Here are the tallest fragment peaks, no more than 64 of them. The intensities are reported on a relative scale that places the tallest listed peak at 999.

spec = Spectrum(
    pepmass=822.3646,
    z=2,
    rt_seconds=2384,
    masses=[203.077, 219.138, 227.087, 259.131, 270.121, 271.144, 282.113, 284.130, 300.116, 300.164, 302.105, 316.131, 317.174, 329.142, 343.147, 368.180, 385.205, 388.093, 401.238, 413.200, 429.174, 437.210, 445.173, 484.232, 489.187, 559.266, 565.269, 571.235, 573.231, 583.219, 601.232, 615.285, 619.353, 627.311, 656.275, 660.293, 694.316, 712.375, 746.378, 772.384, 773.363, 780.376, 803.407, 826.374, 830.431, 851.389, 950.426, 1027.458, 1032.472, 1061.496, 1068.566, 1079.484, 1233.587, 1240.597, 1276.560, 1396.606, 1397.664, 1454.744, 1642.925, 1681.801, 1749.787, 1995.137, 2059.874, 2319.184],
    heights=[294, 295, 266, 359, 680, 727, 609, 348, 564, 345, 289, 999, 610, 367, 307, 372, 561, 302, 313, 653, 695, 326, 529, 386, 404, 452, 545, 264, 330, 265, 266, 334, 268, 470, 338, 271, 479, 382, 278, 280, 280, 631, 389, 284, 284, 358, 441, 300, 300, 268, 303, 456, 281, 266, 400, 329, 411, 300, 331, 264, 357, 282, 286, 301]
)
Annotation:
y12 1276.56
b7 780.38
b8 +A 851.39
b9 +V 950.43
b10 +E 1079.48
b10-H2O 1061.50
Interpretation: GFYPSDIAVEWESSG (very likely, 90%)
Mods: none
Calculated monoisotopic mass: 1642.7151 Da
Precursor error: -0.3 ppm
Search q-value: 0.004
Protein match: Immunoglobulin heavy constant gamma 3 (IGHG3, P01860)
Position in protein: 301-315
Taxon: Homo sapiens
Precursor neutral mass: 1642.715 Da

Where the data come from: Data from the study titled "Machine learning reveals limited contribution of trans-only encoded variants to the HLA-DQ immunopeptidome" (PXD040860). Sample organism: Homo sapiens. Recorded for this sample: run type: fraction series; strain: IHW09052; material: HLA-homozygous B lymphoblastoid cells; medium: RPMI with 15% fetal bovine serum and sodium pyruvate; extract: HLA-DQ-bound peptides (SPVL3 antibody affinity eluate); fraction: RP-HPLC fraction 25. Protease treatment was omitted before the peptides were measured. Tandem mass spectra were obtained on TripleTOF 5600.